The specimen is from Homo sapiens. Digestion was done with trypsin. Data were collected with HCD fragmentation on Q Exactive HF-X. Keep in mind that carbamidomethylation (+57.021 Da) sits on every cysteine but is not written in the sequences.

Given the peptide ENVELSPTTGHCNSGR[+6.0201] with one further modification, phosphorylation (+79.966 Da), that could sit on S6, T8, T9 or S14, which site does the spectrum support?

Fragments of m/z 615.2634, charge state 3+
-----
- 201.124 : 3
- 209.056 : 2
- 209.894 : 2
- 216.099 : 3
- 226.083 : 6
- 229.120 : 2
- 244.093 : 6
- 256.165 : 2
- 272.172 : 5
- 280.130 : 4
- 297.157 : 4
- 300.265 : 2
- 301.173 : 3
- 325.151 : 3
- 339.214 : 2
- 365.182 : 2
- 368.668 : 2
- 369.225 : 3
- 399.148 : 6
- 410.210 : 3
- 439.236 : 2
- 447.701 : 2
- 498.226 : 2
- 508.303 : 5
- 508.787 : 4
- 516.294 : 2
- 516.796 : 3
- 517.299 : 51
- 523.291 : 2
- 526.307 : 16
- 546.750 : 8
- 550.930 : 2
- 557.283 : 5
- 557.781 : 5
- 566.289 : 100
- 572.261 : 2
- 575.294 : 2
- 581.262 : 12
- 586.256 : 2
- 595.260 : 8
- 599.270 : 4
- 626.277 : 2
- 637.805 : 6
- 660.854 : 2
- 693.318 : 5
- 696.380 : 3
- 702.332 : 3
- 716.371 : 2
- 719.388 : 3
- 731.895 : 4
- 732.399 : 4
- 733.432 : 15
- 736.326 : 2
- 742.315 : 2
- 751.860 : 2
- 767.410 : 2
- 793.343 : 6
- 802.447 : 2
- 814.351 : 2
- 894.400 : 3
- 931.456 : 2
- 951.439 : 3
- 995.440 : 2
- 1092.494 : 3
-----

The residue carrying it is S6: ENVELS[+79.9663]PTTGHCNSGR[+6.0201]. The evidence from y9^2 at 498.226, y10^2 at 546.750 and y10 at 1092.494 fits S6 and not T8. Ion evidence (y10^2 at 546.750, y8 at 894.400 and y10 at 1092.494) fits S6, not T9. y10^2 at 546.750, y5 at 599.270 and y7 at 793.343 can be matched with the modification on S6, but not with it on S14.

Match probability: 0.99
Matched peaks: y5-H2O 581.262, y10^2 546.750, b2-H2O 226.083, y12-H3PO4^2 637.805, b2 244.093, y7 793.343, y5 599.270, b3-H2O 325.151, y13-H3PO4^2 702.332, y8 894.400, y10 1092.494, a2 216.099, y6 736.326, y13-H2O^2 742.315, y8^2 447.701, y9^2 498.226, y14-H3PO4^2 751.860, y6^2 368.668, y9 995.440, y4 439.236